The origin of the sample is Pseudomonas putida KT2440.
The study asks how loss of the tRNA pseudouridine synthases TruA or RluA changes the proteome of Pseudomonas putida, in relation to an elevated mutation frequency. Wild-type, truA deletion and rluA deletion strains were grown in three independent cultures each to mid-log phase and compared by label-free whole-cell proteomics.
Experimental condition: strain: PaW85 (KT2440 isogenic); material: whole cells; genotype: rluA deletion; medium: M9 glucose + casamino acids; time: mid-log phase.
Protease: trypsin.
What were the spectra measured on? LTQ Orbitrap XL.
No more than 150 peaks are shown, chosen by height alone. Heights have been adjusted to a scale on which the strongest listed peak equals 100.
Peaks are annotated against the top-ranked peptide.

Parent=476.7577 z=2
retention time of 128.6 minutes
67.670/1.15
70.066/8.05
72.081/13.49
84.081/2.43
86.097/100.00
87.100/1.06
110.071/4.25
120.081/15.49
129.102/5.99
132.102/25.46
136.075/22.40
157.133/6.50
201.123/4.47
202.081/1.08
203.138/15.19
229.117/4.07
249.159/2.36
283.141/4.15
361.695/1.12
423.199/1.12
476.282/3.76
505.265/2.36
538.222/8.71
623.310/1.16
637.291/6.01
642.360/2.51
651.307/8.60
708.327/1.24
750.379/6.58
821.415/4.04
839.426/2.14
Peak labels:
mz,ion
132.10,y1
203.14,y2
839.43,y8
229.12,b2
538.22,b5
651.31,b6
750.38,b7
821.42,b8
201.12,a2
623.31,a6
423.20,int(DGHL)
72.08,Imm-V
86.10,Imm-L/I
110.07,Imm-H
87.10,Imm-L/I iso1
Rank 1: LDDGHLVAI, 0.99
Modifications: none; Monoisotopic mass: 951.5025 Da; Precursor mass error: -1.8 ppm; Species: Pseudomonas putida; Measured neutral mass: 951.501 Da